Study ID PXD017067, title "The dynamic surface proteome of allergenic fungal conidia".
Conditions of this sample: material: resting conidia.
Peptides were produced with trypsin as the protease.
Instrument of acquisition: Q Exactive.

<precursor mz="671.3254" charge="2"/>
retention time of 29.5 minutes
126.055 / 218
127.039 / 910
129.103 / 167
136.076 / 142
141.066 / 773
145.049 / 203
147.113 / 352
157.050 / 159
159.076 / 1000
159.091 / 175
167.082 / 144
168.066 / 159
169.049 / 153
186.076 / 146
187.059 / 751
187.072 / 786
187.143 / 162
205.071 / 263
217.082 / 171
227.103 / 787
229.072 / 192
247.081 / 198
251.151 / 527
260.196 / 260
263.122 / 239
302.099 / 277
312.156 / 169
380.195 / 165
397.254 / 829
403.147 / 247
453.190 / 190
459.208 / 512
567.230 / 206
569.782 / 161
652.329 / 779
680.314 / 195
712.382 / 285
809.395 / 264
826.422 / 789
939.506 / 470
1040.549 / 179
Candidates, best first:
* GEDTLNWEHLK	very high, 99%
Calculated monoisotopic mass: 1340.6361 Da
Precursor mass error: +0.1 ppm
Matched intensity: 54%
Cleavages seen: 8 of 10
Source protein: chitinase (AFUA_3G07160, A4D9F7)
Precursor neutral mass: 1340.636 Da
Peptide ends: one end was not made by the enzyme
Peaks accounted for: 147.113 is y_1, 260.196 is y_2, 397.254 is y_3, 712.382 is y_5, 826.422 is y_6, 939.506 is y_7, 1040.549 is y_8, 187.072 is b_2, 302.099 is b_3, 403.147 is b_4, 129.103 is y_1-18, 809.395 is y_6-17, 569.782 is y_9-17^2, 159.076 is a_2, 217.082 is DT internal, 251.151 is HL internal, 380.195 is EHL internal, 453.190 is WEH internal, 459.208 is EDTL internal, 567.230 is NWEH internal, 159.091 is imm W